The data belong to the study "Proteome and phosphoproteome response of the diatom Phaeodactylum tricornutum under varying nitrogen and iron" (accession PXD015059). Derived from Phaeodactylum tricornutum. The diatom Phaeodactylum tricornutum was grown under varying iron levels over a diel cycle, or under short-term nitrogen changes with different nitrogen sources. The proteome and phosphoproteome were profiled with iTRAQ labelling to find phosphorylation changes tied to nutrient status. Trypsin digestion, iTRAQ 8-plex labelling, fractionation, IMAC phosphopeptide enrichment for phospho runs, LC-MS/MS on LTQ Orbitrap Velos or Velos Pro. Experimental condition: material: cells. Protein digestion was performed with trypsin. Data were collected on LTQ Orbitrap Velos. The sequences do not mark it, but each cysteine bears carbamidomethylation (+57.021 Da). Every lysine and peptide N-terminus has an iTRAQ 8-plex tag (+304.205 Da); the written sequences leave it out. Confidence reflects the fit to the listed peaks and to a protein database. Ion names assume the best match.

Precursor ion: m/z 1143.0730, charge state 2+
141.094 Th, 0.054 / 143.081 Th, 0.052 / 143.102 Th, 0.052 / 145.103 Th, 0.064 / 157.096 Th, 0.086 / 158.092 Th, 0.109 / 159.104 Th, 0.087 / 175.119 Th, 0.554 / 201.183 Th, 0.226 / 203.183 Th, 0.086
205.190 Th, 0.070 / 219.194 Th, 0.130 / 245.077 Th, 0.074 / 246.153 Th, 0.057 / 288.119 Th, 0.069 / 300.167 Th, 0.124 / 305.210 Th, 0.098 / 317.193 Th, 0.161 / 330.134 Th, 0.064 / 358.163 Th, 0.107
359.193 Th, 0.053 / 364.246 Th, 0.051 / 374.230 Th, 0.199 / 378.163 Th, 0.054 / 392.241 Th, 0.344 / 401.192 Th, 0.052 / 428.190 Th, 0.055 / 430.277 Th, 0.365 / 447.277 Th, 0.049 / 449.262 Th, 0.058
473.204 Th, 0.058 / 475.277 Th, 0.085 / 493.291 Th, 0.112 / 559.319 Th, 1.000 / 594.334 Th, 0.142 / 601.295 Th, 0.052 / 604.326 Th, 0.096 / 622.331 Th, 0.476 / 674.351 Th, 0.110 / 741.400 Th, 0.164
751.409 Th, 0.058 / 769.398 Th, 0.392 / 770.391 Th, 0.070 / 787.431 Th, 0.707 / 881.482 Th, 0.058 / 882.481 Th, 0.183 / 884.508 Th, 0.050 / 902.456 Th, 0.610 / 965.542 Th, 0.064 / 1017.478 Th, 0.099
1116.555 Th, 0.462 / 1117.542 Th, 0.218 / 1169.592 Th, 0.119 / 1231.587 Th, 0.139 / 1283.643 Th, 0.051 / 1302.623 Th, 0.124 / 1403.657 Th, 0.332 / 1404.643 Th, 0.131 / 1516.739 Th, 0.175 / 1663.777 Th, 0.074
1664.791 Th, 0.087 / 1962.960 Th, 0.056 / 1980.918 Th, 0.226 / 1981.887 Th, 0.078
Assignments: 559.319 y5, 787.431 y7, 902.456 y8, 175.119 y1, 622.331 b3, 1116.555 y10, 769.398 b4, 430.277 y4, 392.241 b1, 1403.657 y13, 882.481 b5, 1516.739 y14, 317.193 y3, 594.334 a3, 1231.587 y11, 300.167 y3-NH3, 1302.623 y12, 1169.592 b8, 493.291 b2, 674.351 y6, 158.092 y1-NH3, 358.163 internal-LDE, 1017.478 y9, 305.210 intact tag, 604.326 b3-H2O, 475.277 b2-H2O, 245.077 internal-DE, 770.391 y7-NH3, 288.119 internal-TAD, 965.542 b6-H2O, 246.153 y2, 378.163 internal-TEF, 143.081 internal-AA, 364.246 a1
Top hit: STEFLTADVDDLDEIAAR (99%)
Modified residues: only the fixed ones
Precursor mass error: -2.8 ppm
Intensity explained: 74%
Bond coverage: 17 of 17
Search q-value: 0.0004
Measured neutral mass: 2284.131 Da
Order not fixed by the main ion series: none